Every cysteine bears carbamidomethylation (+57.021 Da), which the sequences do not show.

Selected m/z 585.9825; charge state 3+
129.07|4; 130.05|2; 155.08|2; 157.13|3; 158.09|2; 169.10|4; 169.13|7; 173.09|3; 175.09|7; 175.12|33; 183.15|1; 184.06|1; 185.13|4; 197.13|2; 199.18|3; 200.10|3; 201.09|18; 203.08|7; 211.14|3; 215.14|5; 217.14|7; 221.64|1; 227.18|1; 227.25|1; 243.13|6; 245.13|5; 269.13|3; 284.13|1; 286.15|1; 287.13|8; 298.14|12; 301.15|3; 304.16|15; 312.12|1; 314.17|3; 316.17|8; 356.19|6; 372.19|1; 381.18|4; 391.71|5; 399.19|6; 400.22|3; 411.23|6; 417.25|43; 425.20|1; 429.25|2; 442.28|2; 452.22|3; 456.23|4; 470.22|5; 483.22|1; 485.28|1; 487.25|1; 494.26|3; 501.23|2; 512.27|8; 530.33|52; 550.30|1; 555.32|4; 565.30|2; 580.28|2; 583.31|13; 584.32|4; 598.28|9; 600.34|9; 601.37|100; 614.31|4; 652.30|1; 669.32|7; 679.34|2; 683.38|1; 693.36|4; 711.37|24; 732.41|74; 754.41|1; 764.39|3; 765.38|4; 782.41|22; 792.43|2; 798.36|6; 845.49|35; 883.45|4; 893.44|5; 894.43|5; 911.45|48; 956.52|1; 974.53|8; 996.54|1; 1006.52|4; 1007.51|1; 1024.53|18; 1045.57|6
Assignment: LPAETAQAELMALIER (secure, 98%)
Mods: none; Chemical formula: C76H130N20O25S; Theoretical neutral mass: 1754.9237 Da; Mass error: +1.1 ppm; Bond coverage: 13 of 15
Fragment assignments: y1 175.12, y2 304.16, y3 417.25, y4 530.33, y5 601.37, y6 732.41, y7 845.49, y8 974.53, y9 1045.57, b2 211.14, b4 411.23, b5 512.27, b6 583.31, b7 711.37, b8 782.41, b9 911.45, b10 1024.53, y1-17 158.09, y2-18 286.15, y2-17 287.13, y3-17 400.22, y8-18 956.52, b5-18 494.26, b6-18 565.30, b7-18 693.36, b8-18 764.39, b8-17 765.38, b9-18 893.44, b9-17 894.43, b10-18 1006.52, b10-17 1007.51, a2 183.15, a6 555.32, a7 683.38, a8 754.41, a9 883.45, a10 996.54, int(TA-18) 155.08, int(AL-28) 157.13, int(PA) 169.10, int(TA) 173.09, int(MA-28) 175.09, int(AL) 185.13, int(LI-28) 199.18, int(AQ) 200.10, int(AE) 201.09, int(MA) 203.08, int(EL-28) 215.14, int(LM-28) 217.14, int(LI) 227.18, int(EL) 243.13, int(LM) 245.13, int(PAE) 298.14, int(TAQ) 301.15, int(AEL) 314.17, int(LMA) 316.17, int(TAQA) 372.19, int(PAET) 399.19, int(LMAL) 429.25, int(PAETA) 470.22, int(PAETAQ) 598.28

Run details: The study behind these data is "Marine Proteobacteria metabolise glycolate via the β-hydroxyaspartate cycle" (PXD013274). The sample under study is from Paracoccus denitrificans PD1222. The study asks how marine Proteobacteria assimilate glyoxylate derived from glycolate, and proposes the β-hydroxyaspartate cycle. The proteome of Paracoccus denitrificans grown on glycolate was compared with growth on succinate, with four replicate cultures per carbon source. Recorded for this sample: strain: PD1222; material: cells; time: mid-exponential phase; extract: SDS lysate, tryptic peptides (SP3). Enzymatic digestion was performed using trypsin. Acquired on Q Exactive.